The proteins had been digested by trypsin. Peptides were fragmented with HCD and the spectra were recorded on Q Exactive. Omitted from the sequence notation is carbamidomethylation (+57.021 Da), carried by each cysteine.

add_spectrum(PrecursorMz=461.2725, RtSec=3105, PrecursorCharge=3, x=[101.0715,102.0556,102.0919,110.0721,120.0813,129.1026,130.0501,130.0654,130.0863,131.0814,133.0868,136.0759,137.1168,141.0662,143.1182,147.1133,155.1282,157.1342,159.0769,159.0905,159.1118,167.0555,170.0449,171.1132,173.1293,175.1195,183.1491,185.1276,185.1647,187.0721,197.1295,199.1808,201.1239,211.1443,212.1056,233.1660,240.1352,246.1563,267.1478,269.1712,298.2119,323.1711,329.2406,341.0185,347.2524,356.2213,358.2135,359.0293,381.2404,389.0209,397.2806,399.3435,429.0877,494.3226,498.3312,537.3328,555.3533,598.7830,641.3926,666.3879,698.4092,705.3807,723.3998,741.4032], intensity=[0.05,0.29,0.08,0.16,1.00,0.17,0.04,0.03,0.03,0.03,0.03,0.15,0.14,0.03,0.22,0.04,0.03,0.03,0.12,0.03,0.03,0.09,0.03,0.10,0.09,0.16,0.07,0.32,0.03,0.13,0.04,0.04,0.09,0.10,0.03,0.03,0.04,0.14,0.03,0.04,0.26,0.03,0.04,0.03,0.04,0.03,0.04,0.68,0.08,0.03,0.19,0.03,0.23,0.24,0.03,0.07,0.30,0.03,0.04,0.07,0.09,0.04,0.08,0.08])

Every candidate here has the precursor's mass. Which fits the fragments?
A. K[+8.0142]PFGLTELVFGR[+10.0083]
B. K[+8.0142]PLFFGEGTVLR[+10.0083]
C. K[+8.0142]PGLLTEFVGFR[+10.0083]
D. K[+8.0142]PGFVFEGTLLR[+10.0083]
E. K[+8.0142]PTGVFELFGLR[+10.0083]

The answer is B.

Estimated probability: 0.99
Ions assigned: 185.1276: y1, 298.2119: y2, 397.2806: y3, 498.3312: y4, 555.3533: y5, 741.4032: y7, 347.2524: b3, 494.3226: b4, 641.3926: b5, 698.4092: b6, 537.3328: y5-H2O, 269.1712: y5-H2O++, 666.3879: y6-H2O, 723.3998: y7-H2O, 329.2406: b3-H2O, 131.0814: GT-CO internal, 141.0662: GT-H2O internal, 159.0769: GT internal, 173.1293: TV-CO internal, 183.1491: PL-CO internal, 187.0721: GE internal, 201.1239: TV internal, 211.1443: PL internal, 358.2135: PLF internal, 102.0556: Imm-E, 120.0813: Imm-F